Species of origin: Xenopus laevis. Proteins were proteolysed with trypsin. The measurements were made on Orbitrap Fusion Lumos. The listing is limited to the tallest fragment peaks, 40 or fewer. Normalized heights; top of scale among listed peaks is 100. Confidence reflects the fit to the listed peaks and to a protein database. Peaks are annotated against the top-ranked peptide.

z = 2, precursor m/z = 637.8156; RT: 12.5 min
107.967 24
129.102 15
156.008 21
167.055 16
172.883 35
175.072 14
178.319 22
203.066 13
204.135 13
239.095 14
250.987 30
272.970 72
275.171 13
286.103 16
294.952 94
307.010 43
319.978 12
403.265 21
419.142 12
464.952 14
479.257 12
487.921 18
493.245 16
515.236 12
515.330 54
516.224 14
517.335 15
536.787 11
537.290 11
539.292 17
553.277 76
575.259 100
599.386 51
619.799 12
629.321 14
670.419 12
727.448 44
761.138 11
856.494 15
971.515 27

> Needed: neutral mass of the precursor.
That works out to 1273.617 Da: (m/z − 1.00728) × 2.

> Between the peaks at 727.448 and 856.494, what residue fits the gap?
The spacing of 129.046 matches glutamate (E), whose residue mass is 129.043.

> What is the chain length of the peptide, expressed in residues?
13 residues long.

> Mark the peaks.
599.386,y6
727.448,y8
971.515,y10
403.265,y4
286.103,b3-H2O
856.494,y9
129.102,y1-H2O
175.072,a2
204.135,y2
275.171,y3
203.066,b2
670.419,y7
419.142,b4
537.290,y11++ 13C
536.787,y11++

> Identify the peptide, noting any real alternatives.
  DSTDEGAPVKAGK	high